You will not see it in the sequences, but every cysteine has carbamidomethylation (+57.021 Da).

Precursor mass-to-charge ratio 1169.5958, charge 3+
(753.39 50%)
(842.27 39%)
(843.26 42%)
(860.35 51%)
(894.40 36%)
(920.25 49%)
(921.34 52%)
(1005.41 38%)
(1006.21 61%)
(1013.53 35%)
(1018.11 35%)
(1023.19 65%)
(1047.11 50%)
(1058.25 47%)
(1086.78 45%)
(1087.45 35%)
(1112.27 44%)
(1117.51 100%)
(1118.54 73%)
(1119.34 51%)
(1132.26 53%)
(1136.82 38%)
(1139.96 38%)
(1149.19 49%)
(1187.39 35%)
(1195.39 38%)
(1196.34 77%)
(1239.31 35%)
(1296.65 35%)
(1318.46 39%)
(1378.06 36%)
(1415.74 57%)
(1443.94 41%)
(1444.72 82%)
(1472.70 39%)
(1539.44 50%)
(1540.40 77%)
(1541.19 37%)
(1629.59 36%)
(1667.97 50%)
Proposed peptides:
  LHSAVLGQSHSPPVAADHTEGPFSETTPLLPGTR	90%
PTMs: none
Molecular formula: C154H240N44O50
Bond coverage: 9 of 33
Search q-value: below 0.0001
Protein match: V-type proton ATPase subunit a (Tcirg1, Q91W06)
Stretches of unproven order: L1-L6, G7-H10, P12-A15, A16-D17, H18-E20, P22-T27, P28-L30, P31-R34
Ion assignments:
753.39 → y7
920.25 → y17(2+)
1013.53 → y19(2+)
1018.11 → b20(2+)
1117.51 → b11
1118.54 → b11 isotope
1195.39 → y23(2+)
1239.31 → y24(2+)
1378.06 → b27(2+)
1415.74 → y13
1443.94 → y28(2+)
1472.70 → y14
1539.44 → b30(2+)

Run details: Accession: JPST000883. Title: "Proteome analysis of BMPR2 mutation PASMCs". Sample source (organism): Mus musculus. Enzymatic digestion was performed using trypsin. Instrument: Orbitrap Fusion ETD. Fragment tolerance: 0.5 m/z.